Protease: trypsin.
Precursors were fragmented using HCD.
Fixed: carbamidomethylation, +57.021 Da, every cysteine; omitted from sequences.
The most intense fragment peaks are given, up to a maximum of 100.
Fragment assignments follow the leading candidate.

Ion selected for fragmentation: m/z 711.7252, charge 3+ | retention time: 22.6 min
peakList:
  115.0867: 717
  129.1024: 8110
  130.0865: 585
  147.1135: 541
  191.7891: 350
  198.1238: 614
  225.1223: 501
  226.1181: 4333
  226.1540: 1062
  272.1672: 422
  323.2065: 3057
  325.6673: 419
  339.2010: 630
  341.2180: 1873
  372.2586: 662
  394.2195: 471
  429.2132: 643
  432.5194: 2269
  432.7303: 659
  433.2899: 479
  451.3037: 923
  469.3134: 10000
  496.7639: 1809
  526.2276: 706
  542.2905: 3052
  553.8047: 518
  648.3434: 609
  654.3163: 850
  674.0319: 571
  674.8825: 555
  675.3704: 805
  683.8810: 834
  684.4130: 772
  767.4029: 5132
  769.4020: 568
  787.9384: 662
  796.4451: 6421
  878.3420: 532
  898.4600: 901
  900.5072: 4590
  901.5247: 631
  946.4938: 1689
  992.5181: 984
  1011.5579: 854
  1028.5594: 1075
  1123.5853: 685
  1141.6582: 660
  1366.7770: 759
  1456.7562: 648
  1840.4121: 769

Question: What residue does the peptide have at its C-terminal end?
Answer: It is lysine (K).

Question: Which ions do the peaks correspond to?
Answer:
y1-H2O+ 129.1024
y1-NH3+ 130.0865
y1+ 147.1135
internal-PQ-CO 198.1238
internal-PQ 226.1181
internal-KP 226.1540
internal-KPP 323.2065
internal-PQL 339.2010
y3+ 372.2586
b9++ 432.7303
y4-H2O+ 451.3037
y4+ 469.3134
b10++ 496.7639
b5+ 542.2905
y19+++ 674.0319
y12-H2O++ 674.8825
y12-NH3++ 675.3704
y12++ 683.8810
b8+ 767.4029
y15-NH3++ 787.9384
y15++ 796.4451
y8+ 900.5072
y18++ 946.4938
b10+ 992.5181
y9-NH3+ 1011.5579
y9+ 1028.5594
y10+ 1141.6582
y12+ 1366.7770

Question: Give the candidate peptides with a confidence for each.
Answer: LKGQDPGAPQLQSESKPPKK [99%]